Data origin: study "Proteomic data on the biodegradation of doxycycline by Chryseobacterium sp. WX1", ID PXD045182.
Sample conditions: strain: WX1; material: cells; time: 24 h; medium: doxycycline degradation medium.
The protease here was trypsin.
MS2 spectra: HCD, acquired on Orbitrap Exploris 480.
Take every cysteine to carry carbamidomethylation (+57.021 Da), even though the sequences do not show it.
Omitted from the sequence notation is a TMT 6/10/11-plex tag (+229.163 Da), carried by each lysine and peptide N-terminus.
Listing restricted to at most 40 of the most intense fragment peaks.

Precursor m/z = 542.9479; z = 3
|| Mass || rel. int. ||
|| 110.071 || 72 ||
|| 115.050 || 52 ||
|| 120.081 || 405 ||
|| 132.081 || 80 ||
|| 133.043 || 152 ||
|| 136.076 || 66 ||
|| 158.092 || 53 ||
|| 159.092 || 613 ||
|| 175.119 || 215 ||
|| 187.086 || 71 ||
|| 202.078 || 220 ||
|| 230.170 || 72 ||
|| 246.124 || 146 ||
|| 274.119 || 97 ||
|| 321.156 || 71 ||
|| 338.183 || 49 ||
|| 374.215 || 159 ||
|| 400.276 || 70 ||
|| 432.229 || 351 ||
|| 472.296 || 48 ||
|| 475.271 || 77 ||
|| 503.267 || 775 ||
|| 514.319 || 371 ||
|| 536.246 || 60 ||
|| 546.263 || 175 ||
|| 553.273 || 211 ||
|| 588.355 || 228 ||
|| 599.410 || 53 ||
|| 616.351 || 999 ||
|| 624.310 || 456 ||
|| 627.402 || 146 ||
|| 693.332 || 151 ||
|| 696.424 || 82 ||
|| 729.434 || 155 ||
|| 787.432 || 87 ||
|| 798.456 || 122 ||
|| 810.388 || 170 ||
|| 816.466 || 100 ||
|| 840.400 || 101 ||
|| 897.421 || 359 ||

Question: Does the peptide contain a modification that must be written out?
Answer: No modification to report.

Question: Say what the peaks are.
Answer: 120.081: immonium F; 514.319: b3; 175.119: y1; 546.263: y6; 374.215: y4; 133.043: immonium C(cam); 693.332: y7; 627.402: b4; 840.400: y8; 787.432: b5; 230.170: cleaved tag; 400.276: b2; 599.410: a4; 158.092: y1-NH3

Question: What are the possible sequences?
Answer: AVNICFFGDGAAR (very strong)

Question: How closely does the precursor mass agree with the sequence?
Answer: The deviation from the calculated m/z of 542.9468 is +1.9 ppm.

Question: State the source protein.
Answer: Pyruvate dehydrogenase E1 component subunit alpha (pdhA, A0A1Z3VZI6, Chryseobacterium indologenes), residues 139 to 151 (other genes whose proteins hold it: 1).